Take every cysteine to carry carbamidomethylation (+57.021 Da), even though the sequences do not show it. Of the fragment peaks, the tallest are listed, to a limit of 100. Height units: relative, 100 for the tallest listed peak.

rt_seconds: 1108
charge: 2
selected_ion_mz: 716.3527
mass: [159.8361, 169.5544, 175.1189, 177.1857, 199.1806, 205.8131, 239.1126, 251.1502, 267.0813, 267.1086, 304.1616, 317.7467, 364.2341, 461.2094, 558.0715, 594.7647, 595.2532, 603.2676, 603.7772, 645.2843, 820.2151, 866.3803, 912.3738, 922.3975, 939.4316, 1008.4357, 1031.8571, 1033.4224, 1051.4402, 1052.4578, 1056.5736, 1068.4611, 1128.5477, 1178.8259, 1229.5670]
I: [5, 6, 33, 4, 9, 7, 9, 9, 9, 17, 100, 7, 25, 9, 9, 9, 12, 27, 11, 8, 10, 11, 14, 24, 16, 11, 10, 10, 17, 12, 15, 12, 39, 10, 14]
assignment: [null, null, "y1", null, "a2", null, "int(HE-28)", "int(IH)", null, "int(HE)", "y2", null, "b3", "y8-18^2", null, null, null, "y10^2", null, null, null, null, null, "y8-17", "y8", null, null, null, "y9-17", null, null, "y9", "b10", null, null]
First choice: LIHEGGYSRDER
Estimated confidence: highly likely
Alternatives: none in contention
PTMs: none; Elemental formula: C60H94N20O21; Mass error: +0.4 ppm; Cleavages seen: 5 of 11; Species: Madurella mycetomatis; Observed mass: 1430.691 Da; Residues the ladder does not order: G5-D10

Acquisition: Sample origin: Madurella mycetomatis. Experimental condition: strain: MM55; material: mycelia; treatment: iron limitation; time: 7 days; medium: iron-deplete yeast nitrogen base with glucose and glutamine, pH 6.5; extract: SDS lysate, FASP tryptic digest. The proteins underwent trypsin digestion. Instrument = Q Exactive; fragmentation = HCD.